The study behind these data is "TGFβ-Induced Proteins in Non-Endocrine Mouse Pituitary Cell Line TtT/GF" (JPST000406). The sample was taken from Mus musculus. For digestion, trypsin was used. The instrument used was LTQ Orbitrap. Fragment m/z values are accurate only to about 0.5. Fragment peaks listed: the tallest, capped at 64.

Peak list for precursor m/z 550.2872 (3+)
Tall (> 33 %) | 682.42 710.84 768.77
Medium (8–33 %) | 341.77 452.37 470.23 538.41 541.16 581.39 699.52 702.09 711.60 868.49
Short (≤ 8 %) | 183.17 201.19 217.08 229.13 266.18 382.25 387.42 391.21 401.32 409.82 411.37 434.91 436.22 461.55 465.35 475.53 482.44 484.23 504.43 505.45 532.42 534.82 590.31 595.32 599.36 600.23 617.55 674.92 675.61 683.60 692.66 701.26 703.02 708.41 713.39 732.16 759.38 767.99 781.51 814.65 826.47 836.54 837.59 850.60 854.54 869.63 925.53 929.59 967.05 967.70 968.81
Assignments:
229.13,b2
266.18,y2
341.77,y6++
391.21,y7++
452.37,y4
534.82,b10++
581.39,y5
599.36,b11++
675.61,y12++
682.42,y6
683.60,y6 isotope
702.09,y13-H2O++
710.84,y13++
768.77,y14++
781.51,y7
868.49,b8
869.63,b8 isotope
Rank 1: IDADK(+6)DGFVTEGELK(+6)
Assignment confidence: 99%
Other contenders: -
Modified residues: a heavy SILAC label on K5 and a heavy SILAC label on K15 | Molecular formula: C59[13C]12H113N17O27 | Intensity explained: 58% | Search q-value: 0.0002 | Source protein: Calumenin (Calu, Q6XLQ8)